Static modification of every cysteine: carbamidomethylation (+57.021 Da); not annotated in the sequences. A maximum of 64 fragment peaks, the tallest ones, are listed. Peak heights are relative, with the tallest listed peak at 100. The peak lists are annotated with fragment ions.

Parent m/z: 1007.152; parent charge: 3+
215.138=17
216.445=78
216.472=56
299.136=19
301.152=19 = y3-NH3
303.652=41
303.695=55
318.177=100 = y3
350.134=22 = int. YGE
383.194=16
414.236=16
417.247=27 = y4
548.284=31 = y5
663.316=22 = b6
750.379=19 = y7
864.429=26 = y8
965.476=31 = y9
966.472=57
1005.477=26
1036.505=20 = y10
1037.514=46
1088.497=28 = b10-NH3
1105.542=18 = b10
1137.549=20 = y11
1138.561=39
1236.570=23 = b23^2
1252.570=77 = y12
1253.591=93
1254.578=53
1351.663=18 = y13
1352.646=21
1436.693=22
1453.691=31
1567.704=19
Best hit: SGKFNENNLTYGELTVDTATNTTMVNGK
Match confidence: probable
Modifications: none
Molecular formula: C127H203N35O48S
Monoisotopic mass: 3018.4240 Da
Bond coverage: 12 of 27
Protein's organism: Streptococcus mutans
Measured neutral mass: 3018.434 Da

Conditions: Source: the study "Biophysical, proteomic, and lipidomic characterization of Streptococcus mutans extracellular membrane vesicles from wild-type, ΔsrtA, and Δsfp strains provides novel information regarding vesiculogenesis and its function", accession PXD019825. The sample analysed here came from Streptococcus mutans serotype C. Conditions of this sample: material: cytoplasmic membrane; medium: Terleckyj defined medium; genotype: wild type. The digesting enzyme was trypsin. Instrument: Q Exactive HF.